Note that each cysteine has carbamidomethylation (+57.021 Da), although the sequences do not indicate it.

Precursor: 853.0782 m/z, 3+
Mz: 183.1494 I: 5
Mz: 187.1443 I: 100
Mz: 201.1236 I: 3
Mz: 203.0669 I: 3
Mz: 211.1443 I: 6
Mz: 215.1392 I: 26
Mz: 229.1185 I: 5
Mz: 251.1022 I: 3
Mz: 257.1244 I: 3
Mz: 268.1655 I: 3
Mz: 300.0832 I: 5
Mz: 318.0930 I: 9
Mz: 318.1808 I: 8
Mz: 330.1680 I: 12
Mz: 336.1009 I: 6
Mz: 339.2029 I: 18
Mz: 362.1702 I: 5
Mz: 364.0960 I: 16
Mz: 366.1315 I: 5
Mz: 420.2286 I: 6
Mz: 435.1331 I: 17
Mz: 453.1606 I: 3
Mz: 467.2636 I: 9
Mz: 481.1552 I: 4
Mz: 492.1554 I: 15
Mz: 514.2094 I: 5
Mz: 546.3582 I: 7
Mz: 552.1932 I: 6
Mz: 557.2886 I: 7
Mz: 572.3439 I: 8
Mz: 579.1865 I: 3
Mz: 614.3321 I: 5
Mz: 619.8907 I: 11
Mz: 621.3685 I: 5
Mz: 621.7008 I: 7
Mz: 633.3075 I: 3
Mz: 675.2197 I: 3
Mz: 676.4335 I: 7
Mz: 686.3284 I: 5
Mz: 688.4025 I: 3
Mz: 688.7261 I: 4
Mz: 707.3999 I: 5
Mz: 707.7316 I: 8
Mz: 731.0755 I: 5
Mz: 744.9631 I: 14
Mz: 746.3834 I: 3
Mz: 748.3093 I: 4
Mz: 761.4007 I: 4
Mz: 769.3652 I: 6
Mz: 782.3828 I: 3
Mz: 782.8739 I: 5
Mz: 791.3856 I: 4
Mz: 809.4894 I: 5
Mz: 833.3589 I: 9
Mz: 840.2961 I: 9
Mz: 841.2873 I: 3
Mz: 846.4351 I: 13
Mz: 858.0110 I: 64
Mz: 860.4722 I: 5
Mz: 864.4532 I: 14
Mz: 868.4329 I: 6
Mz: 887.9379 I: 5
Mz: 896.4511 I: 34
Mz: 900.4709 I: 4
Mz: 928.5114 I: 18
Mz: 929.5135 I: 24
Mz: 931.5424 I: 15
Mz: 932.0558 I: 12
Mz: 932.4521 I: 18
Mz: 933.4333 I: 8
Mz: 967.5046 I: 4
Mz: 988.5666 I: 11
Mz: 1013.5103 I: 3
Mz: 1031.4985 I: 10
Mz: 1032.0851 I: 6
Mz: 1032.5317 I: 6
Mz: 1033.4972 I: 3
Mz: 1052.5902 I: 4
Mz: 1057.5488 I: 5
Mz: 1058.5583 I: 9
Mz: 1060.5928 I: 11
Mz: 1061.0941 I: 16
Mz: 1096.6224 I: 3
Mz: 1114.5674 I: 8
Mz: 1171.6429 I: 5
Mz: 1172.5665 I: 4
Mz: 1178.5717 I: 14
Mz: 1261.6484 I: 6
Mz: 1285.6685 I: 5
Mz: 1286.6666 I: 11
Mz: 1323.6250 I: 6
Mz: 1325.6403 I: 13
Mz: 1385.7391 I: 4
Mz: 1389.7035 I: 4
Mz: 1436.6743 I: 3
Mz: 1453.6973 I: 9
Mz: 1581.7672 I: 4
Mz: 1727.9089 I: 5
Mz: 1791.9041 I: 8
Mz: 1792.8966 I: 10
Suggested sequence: TLDSDYAPLQQFFVVM[Oxidation]EHCLK (prob. 0.99)
Mods: oxidation on M16; Monoisotopic mass: 2556.2029 Da; Share of listed intensity explained: 44%; Bond coverage: 13 of 20; Observed mass: 2556.213 Da; Order not fixed by the main ion series: T1-L2, S4-D5, Y6-A7, P8-L9, C19-K21
Peak identities:
| m/z | ion |
|---|---|
| 187.1443 | a(2) |
| 215.1392 | b(2) |
| 300.0832 | int(DSD-H2O) |
| 318.0930 | int(DSD) |
| 330.1680 | b(3) |
| 339.2029 | int(PLQ) |
| 366.1315 | int(SDY) |
| 420.2286 | y(3) |
| 467.2636 | int(PLQQ) |
| 481.1552 | int(DSDY) |
| 514.2094 | b(5)-H2O |
| 557.2886 | y(4) |
| 614.3321 | int(PLQQF) |
| 686.3284 | y(5) |
| 748.3093 | b(7)-H2O |
| 761.4007 | int(PLQQFF) |
| 769.3652 | y(6)-CH4SO |
| 782.3828 | y(12)-H2O(2+) |
| 782.8739 | y(12)-NH3(2+) |
| 791.3856 | y(12)(2+) |
| 833.3589 | y(6) |
| 864.4532 | y(14)-CH4SO(2+) |
| 868.4329 | y(7)-CH4SO |
| 887.9379 | y(14)-NH3(2+) |
| 896.4511 | y(14)(2+) |
| 967.5046 | y(8)-CH4SO |
| 1013.5103 | y(16)(2+) |
| 1031.4985 | y(8) |
| 1114.5674 | y(9)-CH4SO |
| 1178.5717 | y(9) |
| 1261.6484 | y(10)-CH4SO |
| 1325.6403 | y(10) |
| 1389.7035 | y(11)-CH4SO |
| 1436.6743 | y(11)-NH3 |
| 1453.6973 | y(11) |
| 1581.7672 | y(12) |
| 1791.9041 | y(14) |
| 1792.8966 | y(14) M+1 |

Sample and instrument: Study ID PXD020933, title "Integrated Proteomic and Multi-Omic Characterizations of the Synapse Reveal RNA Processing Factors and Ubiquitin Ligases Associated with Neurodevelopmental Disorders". Species listed for the study: Homo sapiens and Mus musculus. PSD fractionation (sucrose/Triton/deoxycholate) or antibody immunoprecipitation from cortex lysate; SDS-PAGE, gel slices trypsin-digested, peptides extracted, stage-tip desalting; nanoLC (EASY-nLC1200) on Q Exactive Plus Orbitrap. Recorded for this sample: strain: hiPSC-derived induced neurons; material: induced neurons; time: 3 weeks; extract: postsynaptic density fraction. Digest: trypsin. Which fragmentation method? HCD.